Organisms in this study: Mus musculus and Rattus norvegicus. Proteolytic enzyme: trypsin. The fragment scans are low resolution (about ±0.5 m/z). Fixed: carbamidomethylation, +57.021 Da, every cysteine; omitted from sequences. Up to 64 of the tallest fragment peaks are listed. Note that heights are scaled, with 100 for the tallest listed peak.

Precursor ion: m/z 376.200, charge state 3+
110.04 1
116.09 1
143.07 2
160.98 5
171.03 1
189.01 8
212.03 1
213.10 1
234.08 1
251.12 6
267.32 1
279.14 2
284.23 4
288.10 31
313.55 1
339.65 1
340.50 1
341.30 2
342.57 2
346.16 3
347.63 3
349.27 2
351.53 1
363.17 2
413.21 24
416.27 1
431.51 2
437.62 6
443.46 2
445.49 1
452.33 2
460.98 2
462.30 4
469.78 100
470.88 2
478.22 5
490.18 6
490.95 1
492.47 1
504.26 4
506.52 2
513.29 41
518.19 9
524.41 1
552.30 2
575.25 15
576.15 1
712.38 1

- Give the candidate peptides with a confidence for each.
  TSLLHPDSTR 99%

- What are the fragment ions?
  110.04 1 ?
116.09 1 ?
143.07 2 ?
160.98 5 a2
171.03 1 ?
189.01 8 b2
212.03 1 ?
213.10 1 ?
234.08 1 ?
251.12 6 ?
267.32 1 ?
279.14 2 ?
284.23 4 b3-H2O
288.10 31 y5++
313.55 1 ?
339.65 1 ?
340.50 1 ?
341.30 2 ?
342.57 2 ?
346.16 3 y3-NH3
347.63 3 y6-H2O++
349.27 2 ?
351.53 1 ?
363.17 2 y3
413.21 24 y7++
416.27 1 ?
431.51 2 ?
437.62 6 ?
443.46 2 ?
445.49 1 ?
452.33 2 ?
460.98 2 ?
462.30 4 ?
469.78 100 y8++
470.88 2 ?
478.22 5 y4
490.18 6 ?
490.95 1 ?
492.47 1 ?
504.26 4 y9-H2O++
506.52 2 ?
513.29 41 y9++
518.19 9 ?
524.41 1 ?
552.30 2 ?
575.25 15 y5
576.15 1 y5 M+1
712.38 1 ?

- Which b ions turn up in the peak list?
  b2.

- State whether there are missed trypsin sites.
  Zero missed sites.

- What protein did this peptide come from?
  Gamma-aminobutyric acid receptor subunit gamma-3 (Gabrg3, P27681, Mus musculus), residues 353 to 362 (shared; other genes: 1).